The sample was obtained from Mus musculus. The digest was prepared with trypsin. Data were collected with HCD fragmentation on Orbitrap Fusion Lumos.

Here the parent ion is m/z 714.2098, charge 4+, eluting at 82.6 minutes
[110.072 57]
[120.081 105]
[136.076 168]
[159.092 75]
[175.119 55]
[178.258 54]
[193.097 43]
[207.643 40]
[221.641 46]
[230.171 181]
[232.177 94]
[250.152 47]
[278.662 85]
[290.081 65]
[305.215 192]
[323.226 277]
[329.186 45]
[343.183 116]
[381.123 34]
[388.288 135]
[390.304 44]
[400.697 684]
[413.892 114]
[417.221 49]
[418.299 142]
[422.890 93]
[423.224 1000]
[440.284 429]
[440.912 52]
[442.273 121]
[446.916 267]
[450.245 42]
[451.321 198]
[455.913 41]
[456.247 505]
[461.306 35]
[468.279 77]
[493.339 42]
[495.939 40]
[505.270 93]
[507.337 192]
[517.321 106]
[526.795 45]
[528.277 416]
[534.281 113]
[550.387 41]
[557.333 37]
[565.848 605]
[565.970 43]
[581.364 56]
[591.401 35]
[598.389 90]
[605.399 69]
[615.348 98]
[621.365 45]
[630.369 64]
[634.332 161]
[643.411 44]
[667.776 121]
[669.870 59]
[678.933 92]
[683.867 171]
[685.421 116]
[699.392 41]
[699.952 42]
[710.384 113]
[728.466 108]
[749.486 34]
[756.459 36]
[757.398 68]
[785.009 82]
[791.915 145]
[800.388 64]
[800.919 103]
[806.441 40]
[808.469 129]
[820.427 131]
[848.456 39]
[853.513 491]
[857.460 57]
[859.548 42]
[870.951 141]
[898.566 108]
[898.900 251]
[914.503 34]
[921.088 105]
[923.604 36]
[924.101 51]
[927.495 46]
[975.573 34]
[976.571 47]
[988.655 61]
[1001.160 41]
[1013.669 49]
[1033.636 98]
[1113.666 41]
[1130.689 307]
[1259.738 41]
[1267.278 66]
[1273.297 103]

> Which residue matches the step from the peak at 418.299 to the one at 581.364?
The gap equals 163.065 and corresponds to tyrosine (Y), which has a residue mass of 163.063.

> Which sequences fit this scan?
1) [TMTpro]-LYK[TMTpro]PVFVLK[TMTpro]PASFK[TMTpro]: 99%

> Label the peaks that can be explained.
| m/z | ion |
|---|---|
| 451.32 | y1 |
| 598.39 | y2 |
| 685.42 | y3 |
| 756.46 | y4 |
| 853.51 | y5 |
| 643.41 | y6(2+) |
| 699.95 | y7(2+) |
| 749.49 | y8(2+) |
| 921.09 | y11(2+) |
| 418.30 | b1 |
| 581.36 | b2 |
| 1013.67 | b3 |
| 507.34 | b3(2+) |
| 605.40 | b5(2+) |
| 678.93 | b6(2+) |
| 728.47 | b7(2+) |
| 785.01 | b8(2+) |
| 1001.16 | b9(2+) |
| 667.78 | b9(3+) |
| 390.30 | a1 |
| 120.08 | F immonium |
| 136.08 | Y immonium |
| 305.22 | intact tag |

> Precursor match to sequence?
The calculated m/z is 714.2082, so the error is +2.2 ppm.

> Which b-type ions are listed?
b1, b2, b3, b5, b6, b7, b8 and b9.

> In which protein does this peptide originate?
Titin (Ttn, A2ASS6), residues 1460 to 1473.